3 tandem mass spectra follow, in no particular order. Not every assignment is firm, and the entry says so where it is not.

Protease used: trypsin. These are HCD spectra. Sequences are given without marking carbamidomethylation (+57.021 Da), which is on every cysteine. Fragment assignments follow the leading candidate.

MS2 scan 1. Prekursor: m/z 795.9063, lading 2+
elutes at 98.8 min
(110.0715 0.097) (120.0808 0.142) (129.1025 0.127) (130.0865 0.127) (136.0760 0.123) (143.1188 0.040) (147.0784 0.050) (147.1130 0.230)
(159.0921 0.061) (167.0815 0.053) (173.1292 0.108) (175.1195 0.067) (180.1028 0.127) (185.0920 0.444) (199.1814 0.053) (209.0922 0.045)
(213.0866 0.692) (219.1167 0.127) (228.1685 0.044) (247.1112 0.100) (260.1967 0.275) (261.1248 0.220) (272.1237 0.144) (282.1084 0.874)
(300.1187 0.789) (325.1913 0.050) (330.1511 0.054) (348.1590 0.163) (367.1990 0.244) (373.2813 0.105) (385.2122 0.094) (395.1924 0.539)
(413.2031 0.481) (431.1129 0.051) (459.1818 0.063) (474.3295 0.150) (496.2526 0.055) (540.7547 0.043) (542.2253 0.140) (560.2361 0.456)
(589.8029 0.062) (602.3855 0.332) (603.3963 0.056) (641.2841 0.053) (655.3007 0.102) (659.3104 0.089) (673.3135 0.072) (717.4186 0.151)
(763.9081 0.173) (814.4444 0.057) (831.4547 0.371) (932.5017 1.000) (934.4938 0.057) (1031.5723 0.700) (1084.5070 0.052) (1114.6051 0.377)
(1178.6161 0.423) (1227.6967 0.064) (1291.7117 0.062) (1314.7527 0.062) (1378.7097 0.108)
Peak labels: y1 +K = 147.11; y2 +L = 260.20; y3 +I = 373.28; y4 +T = 474.33; y6 +GA = 602.39; y7 +D = 717.42; y8 +N = 831.45; y9 +T = 932.50; y10 +V = 1031.57; y11 +M[+15.9949] = 1178.62; y11++ = 589.80; y13 +SL = 1378.71; b2 +[+26.0157]-DA = 213.09; b3 +S = 300.12; b4 +L = 413.20; b5 +M[+15.9949] = 560.24; b6 +V = 659.31; y1-H2O = 129.10; y1-NH3 = 130.09; y11-CH4SO = 1114.61; y12-CH4SO = 1227.70; b3-H2O = 282.11; b4-H2O = 395.19; b5-H2O = 542.23; a2 = 185.09; a3 = 272.12; prec-CH4SO++ = 763.91; internal M[+15.9949]V-CO = 219.12; internal M[+15.9949]V = 247.11; internal LM[+15.9949] = 261.12; internal SLM[+15.9949] = 348.16
Putative peptide: [+26.0157]-DASLM[+15.9949]VTNDGATILK
P(correct): 85%
Not ruled out: none close
Mods: an acetaldehyde adduct on the N-terminus and oxidation on M5
Monoisotopic mass: 1589.7971 Da
Explained intensity: 82%
Order not shown by the fragments: D1-A2, G10-A11

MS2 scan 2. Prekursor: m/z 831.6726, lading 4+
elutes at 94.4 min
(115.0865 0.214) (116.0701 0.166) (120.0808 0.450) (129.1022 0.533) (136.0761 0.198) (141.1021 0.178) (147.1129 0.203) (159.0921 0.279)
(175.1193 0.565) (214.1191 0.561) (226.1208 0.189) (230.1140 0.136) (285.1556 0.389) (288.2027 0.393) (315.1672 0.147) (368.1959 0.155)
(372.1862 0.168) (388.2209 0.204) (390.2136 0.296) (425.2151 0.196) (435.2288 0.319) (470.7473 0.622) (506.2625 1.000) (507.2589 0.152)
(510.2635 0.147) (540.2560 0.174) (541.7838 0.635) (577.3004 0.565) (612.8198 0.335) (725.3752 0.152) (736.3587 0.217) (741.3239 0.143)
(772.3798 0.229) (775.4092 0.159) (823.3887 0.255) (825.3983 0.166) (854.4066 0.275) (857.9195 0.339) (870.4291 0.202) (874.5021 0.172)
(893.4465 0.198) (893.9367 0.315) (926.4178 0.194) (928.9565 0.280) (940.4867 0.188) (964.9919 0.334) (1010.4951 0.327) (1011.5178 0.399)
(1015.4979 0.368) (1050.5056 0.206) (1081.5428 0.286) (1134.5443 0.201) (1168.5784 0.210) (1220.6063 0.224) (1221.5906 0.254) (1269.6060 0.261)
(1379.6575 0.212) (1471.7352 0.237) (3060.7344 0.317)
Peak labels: -
Putative peptide: not identified

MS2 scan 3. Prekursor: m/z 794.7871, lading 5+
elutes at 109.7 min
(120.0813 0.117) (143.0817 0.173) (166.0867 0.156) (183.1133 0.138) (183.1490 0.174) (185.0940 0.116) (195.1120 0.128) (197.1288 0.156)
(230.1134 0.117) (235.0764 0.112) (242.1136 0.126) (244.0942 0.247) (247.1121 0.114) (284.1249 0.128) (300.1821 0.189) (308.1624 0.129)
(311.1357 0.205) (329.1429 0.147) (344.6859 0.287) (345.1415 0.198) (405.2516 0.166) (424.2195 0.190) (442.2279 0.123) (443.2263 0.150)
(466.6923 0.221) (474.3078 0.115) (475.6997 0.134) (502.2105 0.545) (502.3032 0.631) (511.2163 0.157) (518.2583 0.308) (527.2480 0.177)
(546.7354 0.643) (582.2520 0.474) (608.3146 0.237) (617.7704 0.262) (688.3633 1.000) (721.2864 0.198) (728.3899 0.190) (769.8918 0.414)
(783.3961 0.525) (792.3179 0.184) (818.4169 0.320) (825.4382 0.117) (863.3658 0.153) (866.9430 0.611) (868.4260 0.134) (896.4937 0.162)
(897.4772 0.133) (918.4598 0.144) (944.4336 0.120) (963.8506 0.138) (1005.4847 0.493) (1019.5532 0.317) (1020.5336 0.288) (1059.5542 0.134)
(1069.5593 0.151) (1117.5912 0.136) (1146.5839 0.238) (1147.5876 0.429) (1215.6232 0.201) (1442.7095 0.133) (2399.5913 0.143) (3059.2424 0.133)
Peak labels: y6 = 688.36; y6++ = 344.69; y8 +TE = 918.46; y9 +S = 1005.48; y11 +PI = 1215.62; y11++ = 608.31; y14++ +PPE = 769.89; y15++ +P = 818.42; y16++ +P = 866.94; y19++ +PPL = 1020.53; y21++ +PP = 1117.59; b2 +SM[+15.9949] = 235.08; b7 = 721.29; b8 +A = 792.32; b9 +A = 863.37; internal AAS = 230.11; internal TNE = 345.14; internal PPPL = 405.25; internal PPPPL = 502.30; internal PPPPE = 518.26
Putative peptide: SM[+15.9949]TNEAAAASAAAAAATEEPPPPLPPPPEPISTEPVETSR selected as M+1
P(correct): 90%
Not ruled out: none close
Mods: oxidation on M2
Monoisotopic mass: 3967.8997 Da
Explained intensity: 41%
Order not shown by the fragments: S1-M2, T3-A7, S10-E19, P22-L24, P27-E29, P30-I31, T33-E34, P35-R40